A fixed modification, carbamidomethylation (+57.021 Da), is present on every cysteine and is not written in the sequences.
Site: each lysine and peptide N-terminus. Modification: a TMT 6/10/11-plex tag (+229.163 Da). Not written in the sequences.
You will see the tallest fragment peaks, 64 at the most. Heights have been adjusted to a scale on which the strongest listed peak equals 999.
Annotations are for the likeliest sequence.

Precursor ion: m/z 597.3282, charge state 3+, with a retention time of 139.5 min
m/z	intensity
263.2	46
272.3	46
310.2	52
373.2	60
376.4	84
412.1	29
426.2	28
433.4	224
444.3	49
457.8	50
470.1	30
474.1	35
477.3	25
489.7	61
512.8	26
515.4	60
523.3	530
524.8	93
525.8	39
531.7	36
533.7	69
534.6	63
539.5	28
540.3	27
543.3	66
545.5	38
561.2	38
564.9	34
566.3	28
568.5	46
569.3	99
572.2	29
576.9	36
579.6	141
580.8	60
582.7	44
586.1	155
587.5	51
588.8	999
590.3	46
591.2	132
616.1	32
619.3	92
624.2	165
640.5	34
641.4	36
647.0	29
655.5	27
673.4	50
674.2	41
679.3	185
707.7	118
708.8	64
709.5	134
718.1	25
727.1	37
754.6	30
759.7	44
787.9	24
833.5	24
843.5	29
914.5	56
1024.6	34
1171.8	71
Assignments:
y1	376.4
y2	433.4
y10++	707.7
b7	1024.6
b9++	679.3
y8++ or b8++	586.1
y3 or b3	619.3
Peptide candidates:
1. FLENAYGFWGK 65%

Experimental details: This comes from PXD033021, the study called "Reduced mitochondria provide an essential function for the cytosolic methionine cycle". Species: Paratrimastix pyriformis. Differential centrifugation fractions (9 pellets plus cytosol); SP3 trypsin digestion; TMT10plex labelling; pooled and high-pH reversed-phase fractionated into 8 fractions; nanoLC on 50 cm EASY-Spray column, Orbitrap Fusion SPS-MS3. The digest was prepared with trypsin. Instrument: Orbitrap Fusion, CID. The fragment scans are low resolution (about ±0.5 m/z).